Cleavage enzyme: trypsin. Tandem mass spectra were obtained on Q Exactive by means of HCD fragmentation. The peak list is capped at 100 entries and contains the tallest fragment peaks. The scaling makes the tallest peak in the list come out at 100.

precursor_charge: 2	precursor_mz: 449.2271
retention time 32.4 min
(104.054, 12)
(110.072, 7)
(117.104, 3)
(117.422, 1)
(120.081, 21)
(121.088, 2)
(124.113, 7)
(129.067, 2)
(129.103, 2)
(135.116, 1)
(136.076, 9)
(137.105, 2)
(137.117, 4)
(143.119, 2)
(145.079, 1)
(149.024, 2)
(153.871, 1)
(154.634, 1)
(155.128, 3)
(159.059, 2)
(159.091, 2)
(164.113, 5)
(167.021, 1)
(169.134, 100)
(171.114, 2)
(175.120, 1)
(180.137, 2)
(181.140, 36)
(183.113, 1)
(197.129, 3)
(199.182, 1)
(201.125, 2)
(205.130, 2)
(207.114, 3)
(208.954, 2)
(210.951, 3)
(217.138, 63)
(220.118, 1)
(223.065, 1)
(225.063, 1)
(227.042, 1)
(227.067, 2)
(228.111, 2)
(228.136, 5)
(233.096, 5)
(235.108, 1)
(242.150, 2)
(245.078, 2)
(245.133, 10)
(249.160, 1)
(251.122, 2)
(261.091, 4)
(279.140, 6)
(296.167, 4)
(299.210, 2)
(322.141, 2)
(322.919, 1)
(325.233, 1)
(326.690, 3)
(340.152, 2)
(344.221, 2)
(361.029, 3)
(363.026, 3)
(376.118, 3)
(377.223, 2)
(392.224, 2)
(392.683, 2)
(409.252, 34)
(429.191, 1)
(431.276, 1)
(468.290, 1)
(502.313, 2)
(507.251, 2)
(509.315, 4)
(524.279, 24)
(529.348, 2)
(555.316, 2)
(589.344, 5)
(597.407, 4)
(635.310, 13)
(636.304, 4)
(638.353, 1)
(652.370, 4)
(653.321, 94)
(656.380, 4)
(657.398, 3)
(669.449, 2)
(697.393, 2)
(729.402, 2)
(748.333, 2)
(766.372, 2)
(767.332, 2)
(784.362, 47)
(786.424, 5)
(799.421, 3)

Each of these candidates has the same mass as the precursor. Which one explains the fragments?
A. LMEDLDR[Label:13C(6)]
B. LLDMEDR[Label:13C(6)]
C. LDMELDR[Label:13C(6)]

Option: A; peptide: LMEDLDR[Label:13C(6)]. Ion matches (b and y): 8 for A, 4 for B and 5 for C.

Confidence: almost certain
Annotated peaks:
- y(1), 181.14
- y(2), 296.17
- y(3), 409.25
- y(4), 524.28
- y(5), 653.32
- y(6), 784.36
- y(6)^2, 392.68
- b(2), 245.13
- y(1)-NH3, 164.11
- y(2)-NH3, 279.14
- y(3)-NH3, 392.22
- y(4)-NH3, 507.25
- y(5)-H2O, 635.31
- y(6)-NH3, 767.33
- a(2), 217.14
- int. ED-H2O, 227.07
- int. ME-CO, 233.10
- int. ED, 245.08
- int. ME, 261.09
- int. MED, 376.12
- immonium M, 104.05